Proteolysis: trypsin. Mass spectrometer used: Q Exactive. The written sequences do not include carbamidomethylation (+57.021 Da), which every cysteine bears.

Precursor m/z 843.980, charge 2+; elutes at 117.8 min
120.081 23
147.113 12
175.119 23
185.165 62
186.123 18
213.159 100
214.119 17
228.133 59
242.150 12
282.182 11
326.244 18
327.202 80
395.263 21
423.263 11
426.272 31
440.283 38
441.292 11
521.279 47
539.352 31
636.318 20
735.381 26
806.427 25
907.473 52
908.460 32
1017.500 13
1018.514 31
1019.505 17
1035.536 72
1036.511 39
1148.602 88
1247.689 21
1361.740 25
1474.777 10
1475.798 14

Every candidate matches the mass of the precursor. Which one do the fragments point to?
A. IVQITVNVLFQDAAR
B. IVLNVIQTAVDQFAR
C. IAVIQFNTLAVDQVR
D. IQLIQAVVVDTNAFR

B fits best. Tally of matched b and y ions: 3 for A, 15 for B, 1 for C and 2 for D.

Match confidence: almost certain
Fragment ions: 213.16 -> b2, 1148.60 -> y10, 327.20 -> internal-VLN, 1035.54 -> y9, 185.17 -> a2, 228.13 -> internal-LN, 907.47 -> y8, 521.28 -> y4, 440.28 -> b4, 426.27 -> internal-VLNV, 539.35 -> b5, 1018.51 -> y9-17, 735.38 -> y6, 806.43 -> y7, 1361.74 -> y12, 120.08 -> imm(F), 175.12 -> y1, 1247.69 -> y11, 636.32 -> y5, 186.12 -> internal-NV-28, 326.24 -> b3, 214.12 -> internal-NV, 1017.50 -> y9-18, 242.15 -> internal-IQ, 423.26 -> b4-17, 1474.78 -> y13